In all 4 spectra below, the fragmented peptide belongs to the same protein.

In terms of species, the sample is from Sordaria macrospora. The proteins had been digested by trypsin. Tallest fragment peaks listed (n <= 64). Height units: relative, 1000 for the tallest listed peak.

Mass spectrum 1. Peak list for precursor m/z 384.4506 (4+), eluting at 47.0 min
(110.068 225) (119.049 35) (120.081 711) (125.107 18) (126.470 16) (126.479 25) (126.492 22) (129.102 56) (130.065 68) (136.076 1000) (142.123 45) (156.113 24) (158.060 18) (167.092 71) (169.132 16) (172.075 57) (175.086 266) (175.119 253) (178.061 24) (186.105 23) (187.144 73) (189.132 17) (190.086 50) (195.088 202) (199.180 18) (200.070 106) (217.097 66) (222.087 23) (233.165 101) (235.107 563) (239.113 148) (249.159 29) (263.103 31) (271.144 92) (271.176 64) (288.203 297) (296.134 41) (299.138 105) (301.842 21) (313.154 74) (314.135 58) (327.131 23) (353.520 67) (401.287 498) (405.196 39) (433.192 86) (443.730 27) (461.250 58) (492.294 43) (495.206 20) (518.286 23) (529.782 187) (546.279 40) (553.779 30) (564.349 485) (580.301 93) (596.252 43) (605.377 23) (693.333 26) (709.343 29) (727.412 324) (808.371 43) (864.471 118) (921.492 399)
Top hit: DFLTHGHYYLIR
Posterior probability: 0.99
Fragment annotation:
m/z 120.081: immonium F
m/z 136.076: immonium Y
m/z 167.092: int(HG-CO)
m/z 175.119: y1+
m/z 195.088: int(HG)
m/z 235.107: a2+
m/z 239.113: int(TH)
m/z 263.103: b2+
m/z 271.176: y2-NH3+
m/z 288.203: y2+
m/z 296.134: int(THG)
m/z 299.138: int(YY-CO)
m/z 327.131: int(YY)
m/z 353.520: y8+++
m/z 401.287: y3+
m/z 433.192: int(THGH)
m/z 461.250: y7++
m/z 495.206: int(HGHY)
m/z 529.782: y8++
m/z 564.349: y4+
m/z 580.301: y9++
m/z 727.412: y5+
m/z 808.371: b7+
m/z 864.471: y6+
m/z 921.492: y7+

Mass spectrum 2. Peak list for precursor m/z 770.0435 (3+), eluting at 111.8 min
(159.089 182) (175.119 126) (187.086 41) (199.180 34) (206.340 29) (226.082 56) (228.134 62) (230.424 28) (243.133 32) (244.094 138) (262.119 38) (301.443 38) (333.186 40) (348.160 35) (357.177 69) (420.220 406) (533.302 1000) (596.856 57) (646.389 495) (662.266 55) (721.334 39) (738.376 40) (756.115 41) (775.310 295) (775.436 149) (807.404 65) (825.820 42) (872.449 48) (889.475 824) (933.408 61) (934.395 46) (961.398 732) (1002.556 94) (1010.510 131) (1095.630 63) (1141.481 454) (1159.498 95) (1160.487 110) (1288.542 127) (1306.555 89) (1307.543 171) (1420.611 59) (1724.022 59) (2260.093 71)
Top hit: (-17.03)-QEWPHNWPTFINEIISASR
Posterior probability: 0.99
Fragment annotation:
m/z 159.089: immonium W
m/z 175.119: y1+
m/z 226.082: int(NE-H2O)
m/z 228.134: int(IN)
m/z 243.133: int(EI)
m/z 244.094: int(NE)
m/z 333.186: y3+
m/z 357.177: int(INE)
m/z 420.220: y4+
m/z 533.302: y5+
m/z 646.389: y6+
m/z 775.310: b6+
m/z 775.436: y7+
m/z 872.449: y8-NH3+
m/z 889.475: y8+
m/z 961.398: b7+
m/z 1002.556: y9+
m/z 1141.481: b9-H2O+
m/z 1159.498: b9+
m/z 1288.542: b10-H2O+
m/z 1306.555: b10+

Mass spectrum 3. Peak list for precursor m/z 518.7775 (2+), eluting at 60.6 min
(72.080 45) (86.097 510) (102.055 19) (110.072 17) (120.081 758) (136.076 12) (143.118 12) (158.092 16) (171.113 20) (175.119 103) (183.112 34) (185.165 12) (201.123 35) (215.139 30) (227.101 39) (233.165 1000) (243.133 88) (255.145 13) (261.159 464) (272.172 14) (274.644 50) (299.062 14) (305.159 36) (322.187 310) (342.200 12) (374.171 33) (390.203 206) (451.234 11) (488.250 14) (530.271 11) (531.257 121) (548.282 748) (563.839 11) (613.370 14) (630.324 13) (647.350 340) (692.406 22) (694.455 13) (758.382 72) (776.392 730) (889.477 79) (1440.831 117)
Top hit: FLEVPEFR
Posterior probability: 0.99
Fragment annotation:
m/z 72.080: immonium V
m/z 86.097: immonium L/I
m/z 102.055: immonium E
m/z 120.081: immonium F
m/z 158.092: y1-NH3+
m/z 175.119: y1+
m/z 215.139: int(LE-CO)
m/z 227.101: int(PE)
m/z 233.165: a2+
m/z 243.133: int(LE)
m/z 261.159: b2+
m/z 274.644: y4++
m/z 305.159: y2-NH3+
m/z 322.187: y2+
m/z 342.200: int(LEV)
m/z 374.171: int(PEF)
m/z 390.203: b3+
m/z 451.234: y3+
m/z 530.271: y4-H2O+
m/z 531.257: y4-NH3+
m/z 548.282: y4+
m/z 630.324: y5-NH3+
m/z 647.350: y5+
m/z 758.382: y6-H2O+
m/z 776.392: y6+
m/z 889.477: y7+

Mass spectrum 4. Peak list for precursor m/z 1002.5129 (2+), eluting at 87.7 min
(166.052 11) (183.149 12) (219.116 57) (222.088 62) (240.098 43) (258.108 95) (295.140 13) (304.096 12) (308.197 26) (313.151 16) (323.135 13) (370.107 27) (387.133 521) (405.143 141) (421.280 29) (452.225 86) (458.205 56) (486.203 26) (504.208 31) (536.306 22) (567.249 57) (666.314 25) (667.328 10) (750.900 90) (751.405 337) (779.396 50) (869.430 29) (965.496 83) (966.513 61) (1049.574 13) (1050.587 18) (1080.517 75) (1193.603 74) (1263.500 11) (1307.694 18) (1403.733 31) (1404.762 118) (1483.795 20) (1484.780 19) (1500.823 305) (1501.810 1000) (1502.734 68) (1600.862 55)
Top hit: EQM(+15.99)VPPLLDSVLVDYNR
Posterior probability: 0.99
Fragment annotation:
m/z 240.098: b2-H2O+
m/z 258.108: b2+
m/z 308.197: int(PPL)
m/z 387.133: b3-H2O+
m/z 405.143: b3+
m/z 421.280: int(PPLL)
m/z 452.225: y3+
m/z 486.203: b4-H2O+
m/z 504.208: b4+
m/z 536.306: int(PPLLD)
m/z 567.249: y4+
m/z 666.314: y5+
m/z 750.900: y13++
m/z 779.396: y6+
m/z 965.496: y8+
m/z 1080.517: y9+
m/z 1193.603: y10+
m/z 1403.733: y12+
m/z 1483.795: y13-NH3+
m/z 1500.823: y13+

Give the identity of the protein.
Importin N-terminal domain-containing protein (SMACR_02502, A0A8S8ZG42).

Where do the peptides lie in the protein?
QEWPHNWPTFINEIISASR (120-138), FLEVPEFR (234-241), DFLTHGHYYLIR (331-342), EQMVPPLLDSVLVDYNR (772-788).

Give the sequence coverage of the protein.
Together they cover 56 out of 1078 residues (5%).